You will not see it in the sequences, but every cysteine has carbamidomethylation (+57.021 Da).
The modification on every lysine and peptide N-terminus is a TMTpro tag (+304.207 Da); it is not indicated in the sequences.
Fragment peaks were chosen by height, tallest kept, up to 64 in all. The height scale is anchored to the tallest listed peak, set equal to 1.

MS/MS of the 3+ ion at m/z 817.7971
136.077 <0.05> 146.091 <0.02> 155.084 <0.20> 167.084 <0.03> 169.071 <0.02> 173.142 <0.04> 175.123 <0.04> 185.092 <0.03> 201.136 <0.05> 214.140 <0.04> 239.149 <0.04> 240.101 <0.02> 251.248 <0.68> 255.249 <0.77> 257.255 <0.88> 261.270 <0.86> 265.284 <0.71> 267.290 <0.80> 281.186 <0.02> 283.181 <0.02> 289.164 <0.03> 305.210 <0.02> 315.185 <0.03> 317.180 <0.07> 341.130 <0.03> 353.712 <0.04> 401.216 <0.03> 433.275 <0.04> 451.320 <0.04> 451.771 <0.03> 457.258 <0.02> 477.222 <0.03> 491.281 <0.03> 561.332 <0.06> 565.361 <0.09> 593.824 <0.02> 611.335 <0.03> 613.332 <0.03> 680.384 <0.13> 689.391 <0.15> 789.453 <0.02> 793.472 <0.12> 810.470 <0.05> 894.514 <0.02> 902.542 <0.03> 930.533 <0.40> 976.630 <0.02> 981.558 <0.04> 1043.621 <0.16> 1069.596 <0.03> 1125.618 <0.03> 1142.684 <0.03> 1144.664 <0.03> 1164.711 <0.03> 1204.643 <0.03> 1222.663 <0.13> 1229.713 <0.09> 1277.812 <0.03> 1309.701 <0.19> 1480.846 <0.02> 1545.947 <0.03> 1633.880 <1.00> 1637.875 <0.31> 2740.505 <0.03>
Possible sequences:
  QQQQLLVSPGSSTIDNK (secure, 99%)
PTMs: only the fixed ones
Precursor mass error: +2.8 ppm
Intensity explained: 20%
Bond coverage: 14 of 16
Neutral mass: 2450.369 Da
Fragment ions: 930.533 [b5], 1309.701 [y10], 1043.621 [b6], 689.391 [b3], 680.384 [y3], 1222.663 [y9], 793.472 [y4], 565.361 [y2], 1229.713 [b8], 561.332 [b2], 451.320 [y1], 433.275 [b1], 981.558 [y6], 902.542 [a5], 1142.684 [b7], 1204.643 [y9-H2O], 491.281 [y6²⁺], 1125.618 [y8], 894.514 [y5], 283.181 [y2²⁺]

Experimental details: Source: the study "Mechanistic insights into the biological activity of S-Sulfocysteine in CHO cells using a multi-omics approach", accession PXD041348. Sample species: Cricetulus griseus. Conditions of this sample: run type: fraction series; strain: CHO-K1 GS; material: cells; extract: tryptic peptides, high pH reversed-phase fraction; fraction: fraction 3. The proteins were cleaved with trypsin. Tandem mass spectra were obtained on timsTOF Pro.